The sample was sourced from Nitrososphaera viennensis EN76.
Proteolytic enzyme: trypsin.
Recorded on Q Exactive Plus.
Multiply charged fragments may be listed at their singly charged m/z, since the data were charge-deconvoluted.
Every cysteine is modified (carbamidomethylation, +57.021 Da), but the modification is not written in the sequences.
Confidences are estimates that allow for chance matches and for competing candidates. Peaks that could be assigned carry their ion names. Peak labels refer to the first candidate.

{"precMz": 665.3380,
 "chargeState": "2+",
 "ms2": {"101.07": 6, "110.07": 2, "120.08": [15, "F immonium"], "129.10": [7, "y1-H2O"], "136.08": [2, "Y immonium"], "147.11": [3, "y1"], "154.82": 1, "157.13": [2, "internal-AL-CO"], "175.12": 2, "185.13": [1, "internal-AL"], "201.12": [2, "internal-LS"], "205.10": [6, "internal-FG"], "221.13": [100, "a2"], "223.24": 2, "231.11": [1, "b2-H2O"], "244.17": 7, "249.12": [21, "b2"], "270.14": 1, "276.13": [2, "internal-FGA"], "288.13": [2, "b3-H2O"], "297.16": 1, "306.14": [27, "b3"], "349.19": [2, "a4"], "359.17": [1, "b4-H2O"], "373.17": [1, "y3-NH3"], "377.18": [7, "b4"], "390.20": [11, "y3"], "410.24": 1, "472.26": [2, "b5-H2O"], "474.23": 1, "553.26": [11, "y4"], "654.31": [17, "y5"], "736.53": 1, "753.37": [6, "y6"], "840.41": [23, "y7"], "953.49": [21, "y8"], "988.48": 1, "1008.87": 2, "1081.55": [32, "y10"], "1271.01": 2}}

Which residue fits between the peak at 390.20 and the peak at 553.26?
Subtraction gives 163.06, which matches the residue mass of tyrosine (Y) (163.06).

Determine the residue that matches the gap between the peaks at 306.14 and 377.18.
The distance between the peaks is 71.04, which fits the residue mass of alanine (A), 71.04.

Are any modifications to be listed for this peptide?
None.

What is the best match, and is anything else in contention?
TFGALSVTYNEK, almost certain, 99%